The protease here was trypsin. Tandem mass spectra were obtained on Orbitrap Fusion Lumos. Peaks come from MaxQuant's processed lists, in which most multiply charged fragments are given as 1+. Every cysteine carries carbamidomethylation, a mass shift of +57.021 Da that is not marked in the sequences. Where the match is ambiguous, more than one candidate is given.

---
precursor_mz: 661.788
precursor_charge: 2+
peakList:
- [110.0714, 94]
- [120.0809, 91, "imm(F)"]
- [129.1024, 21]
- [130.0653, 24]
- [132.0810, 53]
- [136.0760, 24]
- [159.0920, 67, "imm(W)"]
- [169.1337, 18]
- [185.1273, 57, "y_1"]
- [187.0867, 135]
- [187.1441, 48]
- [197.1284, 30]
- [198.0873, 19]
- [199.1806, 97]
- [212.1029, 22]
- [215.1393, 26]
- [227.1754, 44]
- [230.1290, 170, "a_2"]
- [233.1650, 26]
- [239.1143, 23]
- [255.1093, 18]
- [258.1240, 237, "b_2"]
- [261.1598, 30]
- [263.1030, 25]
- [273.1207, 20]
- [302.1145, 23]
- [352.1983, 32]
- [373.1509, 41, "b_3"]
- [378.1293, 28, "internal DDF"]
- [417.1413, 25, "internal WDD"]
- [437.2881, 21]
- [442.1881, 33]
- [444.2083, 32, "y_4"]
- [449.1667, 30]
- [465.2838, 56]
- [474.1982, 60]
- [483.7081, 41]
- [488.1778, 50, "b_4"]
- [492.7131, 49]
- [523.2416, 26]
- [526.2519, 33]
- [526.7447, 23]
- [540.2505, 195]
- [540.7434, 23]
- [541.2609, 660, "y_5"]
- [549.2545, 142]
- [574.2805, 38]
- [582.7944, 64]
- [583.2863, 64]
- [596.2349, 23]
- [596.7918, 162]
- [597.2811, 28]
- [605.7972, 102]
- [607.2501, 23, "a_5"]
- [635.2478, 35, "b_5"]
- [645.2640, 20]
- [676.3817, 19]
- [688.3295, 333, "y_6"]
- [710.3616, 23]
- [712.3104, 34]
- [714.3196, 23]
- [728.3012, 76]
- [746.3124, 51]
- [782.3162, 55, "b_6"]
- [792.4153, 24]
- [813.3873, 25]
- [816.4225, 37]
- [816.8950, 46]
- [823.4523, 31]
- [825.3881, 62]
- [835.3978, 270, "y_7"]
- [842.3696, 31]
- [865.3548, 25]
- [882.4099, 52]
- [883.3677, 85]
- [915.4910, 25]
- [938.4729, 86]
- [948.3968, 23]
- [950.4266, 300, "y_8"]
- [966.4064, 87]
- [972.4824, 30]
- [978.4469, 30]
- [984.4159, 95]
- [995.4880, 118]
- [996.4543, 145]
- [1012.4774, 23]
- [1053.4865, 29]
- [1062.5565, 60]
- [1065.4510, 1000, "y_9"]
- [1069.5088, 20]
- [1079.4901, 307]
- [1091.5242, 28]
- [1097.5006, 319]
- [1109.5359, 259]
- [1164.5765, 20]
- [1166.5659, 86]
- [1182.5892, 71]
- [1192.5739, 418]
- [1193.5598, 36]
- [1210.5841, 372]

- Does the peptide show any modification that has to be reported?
  Yes, it carries a heavy SILAC label on R11.

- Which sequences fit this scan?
  AWDDFFPGSDR(+10) (prob. 0.99)

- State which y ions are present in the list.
  y1, y4, y5, y6, y7, y8 and y9.

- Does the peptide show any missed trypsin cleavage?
  No.

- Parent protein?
  PRA1 family protein 3 (ARL6IP5, O75915), residues 10 to 20.

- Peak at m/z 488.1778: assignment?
  m/z 488.1778, ion b_4, the first 4 residues (AWDD), charge 1+.